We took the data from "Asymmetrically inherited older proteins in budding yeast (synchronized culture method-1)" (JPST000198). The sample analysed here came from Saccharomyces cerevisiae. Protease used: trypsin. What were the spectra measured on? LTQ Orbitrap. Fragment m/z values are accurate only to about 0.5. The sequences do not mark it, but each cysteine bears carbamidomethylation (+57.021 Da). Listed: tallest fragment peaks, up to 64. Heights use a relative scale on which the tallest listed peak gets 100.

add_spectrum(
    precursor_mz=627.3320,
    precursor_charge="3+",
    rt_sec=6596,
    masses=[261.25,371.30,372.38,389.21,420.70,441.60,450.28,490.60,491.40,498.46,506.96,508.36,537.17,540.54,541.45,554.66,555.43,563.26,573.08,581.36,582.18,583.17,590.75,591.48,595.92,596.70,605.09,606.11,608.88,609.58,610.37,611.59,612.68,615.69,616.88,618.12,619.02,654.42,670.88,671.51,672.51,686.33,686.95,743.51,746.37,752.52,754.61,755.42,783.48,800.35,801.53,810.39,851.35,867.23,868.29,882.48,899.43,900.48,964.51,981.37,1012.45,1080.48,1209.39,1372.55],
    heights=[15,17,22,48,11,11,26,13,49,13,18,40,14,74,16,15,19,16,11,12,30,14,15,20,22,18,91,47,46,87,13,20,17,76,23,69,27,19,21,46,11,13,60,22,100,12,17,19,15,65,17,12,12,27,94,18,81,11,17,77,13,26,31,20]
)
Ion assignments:
y6	755.42
y7	868.29
y8	981.37
y8^2+	491.40
y10	1209.39
y10^2+	605.09
b8	899.43
b8^2+	450.28
b9	1012.45
b9^2+	506.96
b10^2+	563.26
b12^2+	670.88
b15^2+	867.23
y7-17	851.35
b14^2+ or y14-18^2+	810.39
b8 isotope	900.48
Match: LEGEKNVEIISKFMDK [99%]
Modified residues: none
Monoisotopic mass: 1878.9761 Da
Error: -1.0 ppm
Explained intensity: 30%
Bonds covered: 6 of 15
Source protein: Meiotic sister-chromatid recombination protein 6, mitochondrial (MSC6, Q08818)
Protein positions: 290-305
Organism: Saccharomyces cerevisiae